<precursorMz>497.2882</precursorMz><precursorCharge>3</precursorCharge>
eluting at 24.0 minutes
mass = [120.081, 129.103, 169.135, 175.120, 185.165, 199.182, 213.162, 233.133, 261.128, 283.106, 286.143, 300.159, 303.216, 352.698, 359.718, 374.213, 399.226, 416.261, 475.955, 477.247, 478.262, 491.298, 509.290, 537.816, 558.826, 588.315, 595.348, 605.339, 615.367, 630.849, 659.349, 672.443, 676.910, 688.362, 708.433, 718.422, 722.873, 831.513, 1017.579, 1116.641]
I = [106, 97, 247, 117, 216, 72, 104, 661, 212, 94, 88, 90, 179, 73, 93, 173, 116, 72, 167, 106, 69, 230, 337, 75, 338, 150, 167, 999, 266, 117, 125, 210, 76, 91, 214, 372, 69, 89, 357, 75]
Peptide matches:
1. M(ox)IIVGELINSTRK, probability 0.80
2. M(ox)LIVGELINTSRK, probability 0.15
The fragments do not clearly separate these candidates.
Neutral mass: 1488.843 Da
Marked peaks for the leading candidate:
y1-H2O+: 129.10
internal-IV-CO: 185.17
internal-IV: 213.16
a2+: 233.13
b2+: 261.13
internal-VGE: 286.14
internal-GEL: 300.16
y2+: 303.22
y6++: 359.72
b3+: 374.21
internal-IVGE: 399.23
y7++: 416.26
prec-CH4SO+++: 475.96
y4+: 491.30
y9++: 509.29
y10++: 558.83
y5-NH3+: 588.32
b6-CH4SO+: 595.35
y5+: 605.34
y11++: 615.37
b6+: 659.35
b7-CH4SO+: 708.43
y6+: 718.42
y7+: 831.51
y9+: 1017.58
y10+: 1116.64

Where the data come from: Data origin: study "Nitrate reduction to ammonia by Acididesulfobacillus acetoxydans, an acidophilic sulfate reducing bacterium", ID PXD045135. Derived from Acididesulfobacillus acetoxydans. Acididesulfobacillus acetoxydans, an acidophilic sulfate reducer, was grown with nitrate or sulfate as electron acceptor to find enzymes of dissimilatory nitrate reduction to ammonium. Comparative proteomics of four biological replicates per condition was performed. Experimental condition: strain: DSM 29876; material: cells; medium: anoxic basal medium with glycerol and yeast extract; time: mid-exponential phase; treatment: nitrate as electron acceptor (20 mM nitrate). Enzyme: trypsin. Spectra from Orbitrap Exploris 480, fragmentation method HCD.